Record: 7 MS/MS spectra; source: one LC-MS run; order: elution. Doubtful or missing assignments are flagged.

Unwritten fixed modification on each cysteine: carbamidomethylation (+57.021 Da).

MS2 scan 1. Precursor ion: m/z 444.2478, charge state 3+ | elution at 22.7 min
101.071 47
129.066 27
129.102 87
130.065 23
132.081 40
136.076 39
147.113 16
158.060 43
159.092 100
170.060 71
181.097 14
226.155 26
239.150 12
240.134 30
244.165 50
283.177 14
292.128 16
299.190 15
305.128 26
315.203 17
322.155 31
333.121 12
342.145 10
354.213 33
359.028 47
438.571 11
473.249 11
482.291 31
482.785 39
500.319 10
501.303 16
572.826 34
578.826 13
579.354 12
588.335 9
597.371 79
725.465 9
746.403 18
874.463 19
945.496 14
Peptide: WYQQKPGKAPK (confidence 99%)
Calculated mass: 1329.7194 Da; Observed mass: 1329.722 Da
Fragment matches: 147.113 -> y1+ | 244.165 -> y2+ | 315.203 -> y3+ | 500.319 -> y5+ | 597.371 -> y6+ | 299.190 -> y6++ | 725.465 -> y7+ | 572.826 -> y10++ | 129.102 -> y1-H2O+ | 226.155 -> y2-H2O+ | 482.785 -> y9-NH3++ | 322.155 -> a2+ | 438.571 -> parent-NH3+++ | 283.177 -> KPG internal | 354.213 -> QKP internal | 101.071 -> imm(Q) | 136.076 -> imm(Y) | 159.092 -> imm(W)

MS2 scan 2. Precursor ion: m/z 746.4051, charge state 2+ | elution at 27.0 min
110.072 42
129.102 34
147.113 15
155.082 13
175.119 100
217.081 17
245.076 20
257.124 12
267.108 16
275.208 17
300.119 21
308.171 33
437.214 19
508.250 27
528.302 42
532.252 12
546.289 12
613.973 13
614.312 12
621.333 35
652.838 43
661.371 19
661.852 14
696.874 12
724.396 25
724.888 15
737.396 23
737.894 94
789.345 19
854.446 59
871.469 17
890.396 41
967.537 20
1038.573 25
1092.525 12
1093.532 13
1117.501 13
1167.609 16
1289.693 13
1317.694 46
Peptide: VAHEALPNRVTER (confidence 99%)
Calculated mass: 1490.7954 Da; Observed mass: 1490.796 Da
Fragment matches: 175.119 -> y1+ | 871.469 -> y7+ | 528.302 -> y9++ | 696.874 -> y12++ | 308.171 -> b3+ | 437.214 -> b4+ | 508.250 -> b5+ | 621.333 -> b6+ | 1317.694 -> b12+ | 854.446 -> y7-NH3+ | 967.537 -> y8-NH3+ | 1038.573 -> y9-NH3+ | 1167.609 -> y10-NH3+ | 652.838 -> y11-NH3++ | 1289.693 -> a12+ | 737.396 -> parent-H2O++ | 737.894 -> parent-NH3++ | 267.108 -> HE internal | 110.072 -> imm(H)

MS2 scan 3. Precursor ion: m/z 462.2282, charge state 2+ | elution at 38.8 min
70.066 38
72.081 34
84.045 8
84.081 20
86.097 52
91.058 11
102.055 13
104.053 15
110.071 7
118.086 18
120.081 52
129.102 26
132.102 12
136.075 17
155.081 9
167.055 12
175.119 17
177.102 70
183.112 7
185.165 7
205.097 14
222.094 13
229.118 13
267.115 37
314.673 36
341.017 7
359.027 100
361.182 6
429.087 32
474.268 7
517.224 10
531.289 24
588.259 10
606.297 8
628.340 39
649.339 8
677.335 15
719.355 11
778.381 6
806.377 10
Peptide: no reliable match
Observed mass: 922.442 Da

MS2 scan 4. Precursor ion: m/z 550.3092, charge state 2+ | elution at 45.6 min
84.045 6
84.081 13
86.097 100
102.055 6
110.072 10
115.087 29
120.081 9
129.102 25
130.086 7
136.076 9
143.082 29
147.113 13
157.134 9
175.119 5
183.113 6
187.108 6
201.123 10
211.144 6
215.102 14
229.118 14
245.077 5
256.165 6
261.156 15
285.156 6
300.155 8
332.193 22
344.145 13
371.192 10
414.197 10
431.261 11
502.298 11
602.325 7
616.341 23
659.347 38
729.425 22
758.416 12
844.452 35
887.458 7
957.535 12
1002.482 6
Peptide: AALDLNAVANK (confidence 99%)
Calculated mass: 1098.6033 Da; Observed mass: 1098.604 Da
Fragment matches: 147.113 -> y1+ | 261.156 -> y2+ | 332.193 -> y3+ | 431.261 -> y4+ | 502.298 -> y5+ | 616.341 -> y6+ | 729.425 -> y7+ | 844.452 -> y8+ | 957.535 -> y9+ | 143.082 -> b2+ | 256.165 -> b3+ | 371.192 -> b4+ | 129.102 -> y1-H2O+ | 130.086 -> y1-NH3+ | 115.087 -> a2+ | 201.123 -> LD-CO internal | 229.118 -> LD internal | 285.156 -> NAV internal | 300.155 -> ALD internal | 414.197 -> DLNA internal | 84.081 -> imm(K-NH3) | 86.097 -> imm(L/I)

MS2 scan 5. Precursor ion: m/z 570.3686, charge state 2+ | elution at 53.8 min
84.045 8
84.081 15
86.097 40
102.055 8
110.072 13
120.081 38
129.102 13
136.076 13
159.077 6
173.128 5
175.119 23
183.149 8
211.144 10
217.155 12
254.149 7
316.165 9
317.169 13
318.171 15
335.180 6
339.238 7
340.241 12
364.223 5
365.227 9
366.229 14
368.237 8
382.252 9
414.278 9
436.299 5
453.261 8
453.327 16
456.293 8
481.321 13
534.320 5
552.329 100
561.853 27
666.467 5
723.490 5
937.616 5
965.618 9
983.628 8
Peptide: RALILVGLER (confidence 65%)
Observed mass: 1138.723 Da
Fragment matches: 175.119 -> y1+ | 983.628 -> y9+ | 666.467 -> b6+ | 723.490 -> b7+ | 965.618 -> b9+ | 937.616 -> a9+ | 561.853 -> parent-NH3++ | 84.045 -> imm(E-H2O) | 86.097 -> imm(L/I) | 102.055 -> imm(E)

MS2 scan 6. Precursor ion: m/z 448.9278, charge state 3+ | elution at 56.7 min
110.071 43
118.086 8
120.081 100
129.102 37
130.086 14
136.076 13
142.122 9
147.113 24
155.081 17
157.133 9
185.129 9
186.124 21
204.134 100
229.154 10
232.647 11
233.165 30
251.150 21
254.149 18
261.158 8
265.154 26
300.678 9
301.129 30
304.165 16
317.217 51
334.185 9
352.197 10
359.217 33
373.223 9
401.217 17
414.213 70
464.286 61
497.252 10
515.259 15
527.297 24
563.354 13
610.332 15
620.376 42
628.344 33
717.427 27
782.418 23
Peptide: LYHLTPGVFIGK (confidence 99%)
Calculated mass: 1343.7602 Da; Observed mass: 1343.762 Da
Fragment matches: 147.113 -> y1+ | 204.134 -> y2+ | 317.217 -> y3+ | 464.286 -> y4+ | 232.647 -> y4++ | 563.354 -> y5+ | 620.376 -> y6+ | 717.427 -> y7+ | 359.217 -> y7++ | 414.213 -> b3+ | 527.297 -> b4+ | 628.344 -> b5+ | 782.418 -> b7+ | 129.102 -> y1-H2O+ | 130.086 -> y1-NH3+ | 186.124 -> y2-H2O+ | 610.332 -> b5-H2O+ | 155.081 -> PG internal | 233.165 -> FI-CO internal | 251.150 -> HL internal | 254.149 -> PGV internal | 261.158 -> FI internal | 301.129 -> YH internal | 304.165 -> GVF internal | 334.185 -> HLT-H2O internal | 352.197 -> HLT internal | 401.217 -> PGVF internal | 515.259 -> YHLT internal | 110.071 -> imm(H) | 120.081 -> imm(F) | 136.076 -> imm(Y)

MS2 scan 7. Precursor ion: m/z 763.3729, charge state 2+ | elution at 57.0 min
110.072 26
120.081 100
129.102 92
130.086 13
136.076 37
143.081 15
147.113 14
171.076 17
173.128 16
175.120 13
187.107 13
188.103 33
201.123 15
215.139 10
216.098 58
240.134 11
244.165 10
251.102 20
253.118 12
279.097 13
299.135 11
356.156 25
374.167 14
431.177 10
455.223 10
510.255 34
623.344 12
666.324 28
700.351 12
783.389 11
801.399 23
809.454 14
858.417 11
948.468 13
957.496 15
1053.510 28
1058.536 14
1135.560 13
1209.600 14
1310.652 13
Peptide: NTTGVTEEALKEFS (confidence 99%)
Calculated mass: 1524.7308 Da; Observed mass: 1524.731 Da
Fragment matches: 253.118 -> y2+ | 510.255 -> y4+ | 623.344 -> y5+ | 1053.510 -> y9+ | 1209.600 -> y11+ | 1310.652 -> y12+ | 216.098 -> b2+ | 374.167 -> b4+ | 1135.560 -> y10-NH3+ | 299.135 -> b3-H2O+ | 356.156 -> b4-H2O+ | 455.223 -> b5-H2O+ | 188.103 -> a2+ | 173.128 -> VT-CO internal | 201.123 -> VT internal | 431.177 -> TEEA internal | 120.081 -> imm(F)

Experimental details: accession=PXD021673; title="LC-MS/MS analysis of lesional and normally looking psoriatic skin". Taxon: Homo sapiens. Punch biopsies homogenised in liquid nitrogen, SDC lysis with TCEP/chloroacetamide, trypsin digestion, SDB-RPS StageTip cleanup; nano-LC on C18 column (55 min gradient), Q Exactive Plus DDA with HCD, label-free MaxQuant quantification. The sample: material: healthy skin; clinical group: healthy volunteer. Peptides were generated by digestion with trypsin. Precursor fragmentation: HCD.